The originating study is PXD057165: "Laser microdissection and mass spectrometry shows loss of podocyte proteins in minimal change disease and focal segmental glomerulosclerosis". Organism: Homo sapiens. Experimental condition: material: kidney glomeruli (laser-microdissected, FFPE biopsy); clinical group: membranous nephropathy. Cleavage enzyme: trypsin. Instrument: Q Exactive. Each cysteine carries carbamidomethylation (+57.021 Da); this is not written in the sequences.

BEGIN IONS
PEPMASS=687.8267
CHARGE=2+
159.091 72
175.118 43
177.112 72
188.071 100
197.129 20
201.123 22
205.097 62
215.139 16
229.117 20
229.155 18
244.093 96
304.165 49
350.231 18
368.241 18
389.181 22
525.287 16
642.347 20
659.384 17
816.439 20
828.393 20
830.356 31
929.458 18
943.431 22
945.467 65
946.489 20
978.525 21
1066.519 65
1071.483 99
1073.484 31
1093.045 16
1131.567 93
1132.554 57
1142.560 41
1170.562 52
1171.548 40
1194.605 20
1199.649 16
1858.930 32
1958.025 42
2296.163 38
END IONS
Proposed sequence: DQWEDRIQVW
Est. probability: 0.99
Close rivals: none in contention
Modifications: none; Chemical formula: C62H87N17O19; Calculated monoisotopic mass: 1373.6364 Da; Explained intensity: 45%; Protein match: Ezrin (EZR, P15311); Species: Homo sapiens; Precursor neutral mass: 1373.639 Da; Specificity: one end was not made by the enzyme
Matched peaks: 1071.483 = b8 | 244.093 = b2 | 1131.567 = y8 | 159.091 = Imm-W | 945.467 = y7 | 205.097 = y1 | 1170.562 = b9 | 304.165 = y2 | 1142.560 = a9 | 830.356 = b6 | 943.431 = b7 | 816.439 = y6